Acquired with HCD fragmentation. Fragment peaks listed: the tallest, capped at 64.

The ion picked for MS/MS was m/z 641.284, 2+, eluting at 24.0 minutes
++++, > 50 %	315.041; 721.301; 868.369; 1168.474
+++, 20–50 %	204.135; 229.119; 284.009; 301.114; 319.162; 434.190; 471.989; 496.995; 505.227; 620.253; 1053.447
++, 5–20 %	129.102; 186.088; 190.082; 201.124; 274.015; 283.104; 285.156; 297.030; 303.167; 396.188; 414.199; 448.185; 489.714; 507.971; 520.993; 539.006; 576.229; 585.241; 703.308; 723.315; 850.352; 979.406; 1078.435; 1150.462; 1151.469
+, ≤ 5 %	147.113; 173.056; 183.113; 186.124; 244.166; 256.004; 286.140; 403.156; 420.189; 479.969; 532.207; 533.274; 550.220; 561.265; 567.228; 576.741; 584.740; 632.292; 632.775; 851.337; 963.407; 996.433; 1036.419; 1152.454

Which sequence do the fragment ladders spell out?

Precursor: m/z 641.284; charge: 2+; neutral mass: 1280.553 Da.

Start at 19.018 (water plus a proton) and follow the y series from the C-terminus:
y1 147.113: +128.095 = K
y2 204.135: +57.022 = G
y3 319.162: +115.027 = D
y4 434.190: +115.028 = D
y5 505.227: +71.037 = A
y6 620.253: +115.026 = D
y7 721.301: +101.048 = T
y8 868.369: +147.068 = F
y9 996.433: +128.064 = Q
y10 1053.447: +57.014 = G
y11 1168.474: +115.027 = tentatively D
Spacing between the final y ion and MH+: 113.09 = L/I

Starting from a proton (1.007), the b series reads from the N-terminus:
b2 229.119: +228.112 = maybe D + L/I, or E + V, or M + P; order not shown
b3 286.140: +57.021 = G
b4 414.199: +128.059 = Q
b5 561.265: +147.066 = F
b? 963.407: +402.142 = a gap, left open
b? 1078.435: +115.028 = D
Subtracting water and the last b ion from MH+: 185.12 = maybe G + K; order not shown

So far the sequence reads L<gap 115.027>GQFTDADDGK, with masses in place of the unread parts. Read L as L or I.

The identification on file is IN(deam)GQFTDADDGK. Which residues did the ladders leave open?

115.027 Da is N(deam), whose residues add up to 115.027.
The whole peptide comes to 1280.552 Da, against 1280.553 measured.

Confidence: 99%
What each peak is: y8 = 868.369, y11 = 1168.474, y7 = 721.301, y2 = 204.135, internal N(deam)GQ = 301.114, y10 = 1053.447, y6 = 620.253, y5 = 505.227, y3 = 319.162, b2 = 229.119, y4 = 434.190, internal N(deam)GQF = 448.185, y1-H2O = 129.102, y9-H2O 2+ = 489.714, y8-H2O = 850.352, b4 = 414.199, b10 = 1078.435, y11-NH3 2+ = 576.229, internal GQ = 186.088, b4-H2O = 396.188, y11-H2O = 1150.462, a2 = 201.124, y9-NH3 = 979.406, y9 = 996.433, a5 = 533.274, y11 2+ = 584.740, prec-NH3 2+ = 632.775, b3 = 286.140, internal N(deam)G = 173.056, y1 = 147.113, y2-H2O = 186.124, y10-NH3 = 1036.419, y8-NH3 = 851.337, b9 = 963.407, b5 = 561.265